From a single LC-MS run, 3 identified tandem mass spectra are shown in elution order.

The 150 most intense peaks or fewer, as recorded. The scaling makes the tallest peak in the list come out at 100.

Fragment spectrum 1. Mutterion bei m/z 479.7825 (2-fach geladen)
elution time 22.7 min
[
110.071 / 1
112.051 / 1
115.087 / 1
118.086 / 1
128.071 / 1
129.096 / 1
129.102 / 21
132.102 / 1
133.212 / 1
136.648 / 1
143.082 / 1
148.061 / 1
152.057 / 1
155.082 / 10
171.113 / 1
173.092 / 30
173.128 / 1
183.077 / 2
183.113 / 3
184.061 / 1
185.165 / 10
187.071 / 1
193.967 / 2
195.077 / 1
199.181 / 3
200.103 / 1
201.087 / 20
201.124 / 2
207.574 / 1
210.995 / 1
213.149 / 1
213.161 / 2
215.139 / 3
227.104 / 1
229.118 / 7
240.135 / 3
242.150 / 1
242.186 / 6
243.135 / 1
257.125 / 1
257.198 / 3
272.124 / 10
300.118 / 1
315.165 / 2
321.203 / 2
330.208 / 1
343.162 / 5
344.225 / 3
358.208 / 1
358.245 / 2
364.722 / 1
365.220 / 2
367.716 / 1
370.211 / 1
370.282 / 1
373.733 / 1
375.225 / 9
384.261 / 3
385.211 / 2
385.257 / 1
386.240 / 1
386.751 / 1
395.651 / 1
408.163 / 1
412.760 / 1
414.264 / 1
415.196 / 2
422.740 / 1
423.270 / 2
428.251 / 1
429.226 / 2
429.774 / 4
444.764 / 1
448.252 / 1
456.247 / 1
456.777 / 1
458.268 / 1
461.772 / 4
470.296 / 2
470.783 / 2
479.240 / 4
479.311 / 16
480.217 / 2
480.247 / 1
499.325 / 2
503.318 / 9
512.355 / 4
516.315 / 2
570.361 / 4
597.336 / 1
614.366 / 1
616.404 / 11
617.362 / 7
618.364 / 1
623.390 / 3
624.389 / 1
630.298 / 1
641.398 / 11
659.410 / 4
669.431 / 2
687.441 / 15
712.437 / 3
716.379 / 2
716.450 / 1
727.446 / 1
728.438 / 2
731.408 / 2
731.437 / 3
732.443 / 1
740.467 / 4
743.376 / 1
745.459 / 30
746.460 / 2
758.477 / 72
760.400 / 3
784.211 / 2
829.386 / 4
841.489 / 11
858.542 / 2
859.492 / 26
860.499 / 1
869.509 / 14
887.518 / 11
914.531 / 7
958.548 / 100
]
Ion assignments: 118.086 (y1), 375.225 (y3), 503.318 (y4), 616.404 (y5), 687.441 (y6), 344.225 (y6^2+), 758.477 (y7), 887.518 (y8), 201.087 (b2), 272.124 (b3), 343.162 (b4), 456.247 (b5), 712.437 (b7), 229.118 (y2-18), 669.431 (y6-18), 740.467 (y7-18), 869.509 (y8-18), 183.077 (b2-18), 173.092 (a2), 315.165 (a4), 428.251 (a5), 470.783 (parent-18^2+), 115.087 (AA-28 internal), 143.082 (AA internal), 242.186 (LK internal), 257.198 (KK internal), 370.282 (LKK internal), 384.261 (AALK internal), 385.211 (EAAL internal), 386.240 (KKE internal), 499.325 (LKKE internal)
Peptide candidates:
* AEAALKKEV, 0.99
Precursor error: +1.0 ppm
Bond coverage: 8 of 8

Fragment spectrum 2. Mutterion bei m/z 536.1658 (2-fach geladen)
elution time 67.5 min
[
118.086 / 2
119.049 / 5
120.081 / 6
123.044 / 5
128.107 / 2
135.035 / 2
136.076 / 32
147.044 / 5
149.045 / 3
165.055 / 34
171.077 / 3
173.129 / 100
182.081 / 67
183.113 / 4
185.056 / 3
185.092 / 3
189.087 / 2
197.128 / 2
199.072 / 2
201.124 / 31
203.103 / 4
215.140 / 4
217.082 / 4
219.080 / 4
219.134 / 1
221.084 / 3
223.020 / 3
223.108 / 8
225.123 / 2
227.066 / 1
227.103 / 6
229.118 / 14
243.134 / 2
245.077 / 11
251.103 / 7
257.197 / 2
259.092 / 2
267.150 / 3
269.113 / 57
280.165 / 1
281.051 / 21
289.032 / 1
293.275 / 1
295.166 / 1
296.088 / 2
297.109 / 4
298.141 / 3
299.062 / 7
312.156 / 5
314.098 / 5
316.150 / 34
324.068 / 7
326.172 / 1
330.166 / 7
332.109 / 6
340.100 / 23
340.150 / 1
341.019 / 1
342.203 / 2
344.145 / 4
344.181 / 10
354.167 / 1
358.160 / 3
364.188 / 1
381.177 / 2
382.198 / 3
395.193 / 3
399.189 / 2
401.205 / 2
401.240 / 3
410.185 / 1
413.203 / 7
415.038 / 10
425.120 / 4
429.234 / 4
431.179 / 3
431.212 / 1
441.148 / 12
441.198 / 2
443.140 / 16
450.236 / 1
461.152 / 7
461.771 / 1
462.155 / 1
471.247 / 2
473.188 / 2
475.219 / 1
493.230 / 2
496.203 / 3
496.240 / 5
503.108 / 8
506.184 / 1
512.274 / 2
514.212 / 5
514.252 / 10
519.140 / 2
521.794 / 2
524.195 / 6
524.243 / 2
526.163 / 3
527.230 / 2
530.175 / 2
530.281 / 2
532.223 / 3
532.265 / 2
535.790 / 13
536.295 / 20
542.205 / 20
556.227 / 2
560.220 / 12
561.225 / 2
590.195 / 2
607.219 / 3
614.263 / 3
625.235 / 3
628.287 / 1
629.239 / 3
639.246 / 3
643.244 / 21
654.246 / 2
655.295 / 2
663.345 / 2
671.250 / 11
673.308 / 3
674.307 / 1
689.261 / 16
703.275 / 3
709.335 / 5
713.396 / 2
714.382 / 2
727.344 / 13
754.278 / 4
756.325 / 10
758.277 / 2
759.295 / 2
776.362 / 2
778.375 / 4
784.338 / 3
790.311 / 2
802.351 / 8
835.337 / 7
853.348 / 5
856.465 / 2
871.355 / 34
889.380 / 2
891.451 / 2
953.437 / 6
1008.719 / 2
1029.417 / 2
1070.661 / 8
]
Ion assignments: 340.100 (y3), 199.072 (b2), 314.098 (b3), 530.175 (b5), 219.080 (y2-18), 296.088 (b3-18), 171.077 (a2)
Peptide candidates:
* [Gln->pyro-Glu]-QSDSESDCSM, 0.85
Precursor error: +0.2 ppm
Bond coverage: 4 of 9
Probably co-isolated: ESDEVELSY [z=2] - 182.081 (y1), 217.082 (b2), 269.113 (y2), 332.109 (b3), 382.198 (y3), 461.152 (b4), 560.220 (b5), 689.261 (b6), 802.351 (b7), 889.380 (b8)

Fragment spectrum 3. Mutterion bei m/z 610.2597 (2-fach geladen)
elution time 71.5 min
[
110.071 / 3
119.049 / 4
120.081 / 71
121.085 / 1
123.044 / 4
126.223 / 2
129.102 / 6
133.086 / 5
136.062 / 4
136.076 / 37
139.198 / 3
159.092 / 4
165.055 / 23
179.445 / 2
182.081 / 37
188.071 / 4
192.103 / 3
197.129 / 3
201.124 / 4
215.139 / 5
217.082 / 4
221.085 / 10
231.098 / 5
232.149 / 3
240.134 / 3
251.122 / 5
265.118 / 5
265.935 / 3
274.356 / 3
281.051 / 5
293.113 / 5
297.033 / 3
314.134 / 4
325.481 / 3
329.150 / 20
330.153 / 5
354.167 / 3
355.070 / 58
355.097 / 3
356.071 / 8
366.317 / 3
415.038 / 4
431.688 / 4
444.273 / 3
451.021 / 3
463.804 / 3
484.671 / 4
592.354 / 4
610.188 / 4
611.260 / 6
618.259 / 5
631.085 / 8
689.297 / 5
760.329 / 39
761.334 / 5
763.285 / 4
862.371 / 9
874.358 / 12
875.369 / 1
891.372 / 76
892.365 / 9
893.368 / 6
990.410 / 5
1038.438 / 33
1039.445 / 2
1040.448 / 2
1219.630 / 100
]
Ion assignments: 182.081 (y1), 329.150 (y2), 618.259 (b5), 689.297 (b6), 760.329 (b7), 891.372 (b8), 1038.438 (b9), 240.134 (b2-18), 120.081 (immonium F), 136.076 (immonium Y), 121.085 (immonium F isotope), 330.153 (y2 isotope), 761.334 (b7 isotope), 1039.445 (b9 isotope), 1040.448 (b9 2nd isotope)
Peptide candidates:
* KEMNDAAMFY, 0.99
Precursor error: -0.1 ppm
Bond coverage: 5 of 9

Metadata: Organism: Homo sapiens. The sample: material: primary tumor tissue (colon); clinical group: colorectal signet ring cell carcinoma; extract: HLA class I peptides (W6/32 immunoprecipitation). Prep note: protease digestion skipped. Instrument used: Orbitrap Ascend.